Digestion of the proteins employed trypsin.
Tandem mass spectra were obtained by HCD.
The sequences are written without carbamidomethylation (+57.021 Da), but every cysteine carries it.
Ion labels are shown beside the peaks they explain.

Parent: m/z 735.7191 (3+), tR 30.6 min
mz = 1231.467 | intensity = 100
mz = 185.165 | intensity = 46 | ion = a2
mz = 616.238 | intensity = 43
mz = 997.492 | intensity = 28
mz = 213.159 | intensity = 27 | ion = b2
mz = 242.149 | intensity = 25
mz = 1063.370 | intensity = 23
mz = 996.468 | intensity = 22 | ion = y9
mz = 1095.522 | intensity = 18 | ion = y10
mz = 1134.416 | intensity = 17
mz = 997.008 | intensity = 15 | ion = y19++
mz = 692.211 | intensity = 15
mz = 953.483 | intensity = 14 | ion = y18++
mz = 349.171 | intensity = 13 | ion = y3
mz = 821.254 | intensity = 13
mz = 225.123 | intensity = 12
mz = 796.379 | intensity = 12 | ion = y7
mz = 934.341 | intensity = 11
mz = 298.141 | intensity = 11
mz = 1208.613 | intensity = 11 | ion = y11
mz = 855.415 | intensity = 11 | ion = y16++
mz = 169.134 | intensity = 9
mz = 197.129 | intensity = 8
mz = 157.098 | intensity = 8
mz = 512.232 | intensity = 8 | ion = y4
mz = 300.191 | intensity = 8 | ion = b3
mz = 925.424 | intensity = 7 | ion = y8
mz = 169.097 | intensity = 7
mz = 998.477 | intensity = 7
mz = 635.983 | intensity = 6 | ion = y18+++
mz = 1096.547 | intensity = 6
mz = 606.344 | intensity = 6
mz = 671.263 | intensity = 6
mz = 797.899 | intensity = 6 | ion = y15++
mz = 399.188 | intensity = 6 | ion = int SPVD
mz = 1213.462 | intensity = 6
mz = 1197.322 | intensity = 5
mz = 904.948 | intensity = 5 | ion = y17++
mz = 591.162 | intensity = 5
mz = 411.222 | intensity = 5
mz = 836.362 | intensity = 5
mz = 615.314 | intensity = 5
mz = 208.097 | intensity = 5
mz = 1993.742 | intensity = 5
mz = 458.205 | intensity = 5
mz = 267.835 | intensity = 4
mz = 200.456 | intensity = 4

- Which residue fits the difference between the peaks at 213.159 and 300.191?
  The gap comes to 87.032. The residue that fits is serine (S), residue mass 87.032.

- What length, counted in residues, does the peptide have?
  The peptide is 21 residues long.

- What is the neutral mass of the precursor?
  Take the m/z, subtract 1.00728, multiply what remains by 3, and you get 2204.135 Da.

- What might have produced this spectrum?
  1. VLSPVDSGNKLVAEGNLYSDK (prob. 0.99)